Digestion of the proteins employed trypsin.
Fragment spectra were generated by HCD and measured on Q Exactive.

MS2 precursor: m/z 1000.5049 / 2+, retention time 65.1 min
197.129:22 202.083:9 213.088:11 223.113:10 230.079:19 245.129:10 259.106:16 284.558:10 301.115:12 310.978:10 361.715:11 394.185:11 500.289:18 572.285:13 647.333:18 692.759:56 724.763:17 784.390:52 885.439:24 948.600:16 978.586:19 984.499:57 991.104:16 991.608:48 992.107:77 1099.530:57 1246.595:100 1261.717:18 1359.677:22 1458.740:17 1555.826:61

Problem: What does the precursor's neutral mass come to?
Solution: Using (m/z − 1.00728) × 2, the mass is 1998.995 Da.

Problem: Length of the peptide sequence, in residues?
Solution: Length: 18 residues.

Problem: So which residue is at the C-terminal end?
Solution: Residue: arginine (R).

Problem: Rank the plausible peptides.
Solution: VSGNSPVIFDVTHALQC[+57.0215]R
Posterior probability: 99%

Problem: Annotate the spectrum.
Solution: int. PV (197.129) | int. NS (202.083) | int. SGN (259.106) | y5 (647.333) | y6 (784.390) | y7 (885.439) | y8 (984.499) | y9 (1099.530) | y10 (1246.595) | y11 (1359.677) | y12 (1458.740) | y13 (1555.826)

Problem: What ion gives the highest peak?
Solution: m/z 1246.595 is labelled y10, which refers to the last 10 residues (FDVTHALQCR), charge 1+.

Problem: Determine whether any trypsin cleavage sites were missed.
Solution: None present.

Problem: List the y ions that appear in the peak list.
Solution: y5, y6, y7, y8, y9, y10, y11, y12 and y13.

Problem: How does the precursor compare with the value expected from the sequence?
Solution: Compared with the calculated m/z (1000.5045), the error amounts to +0.4 ppm.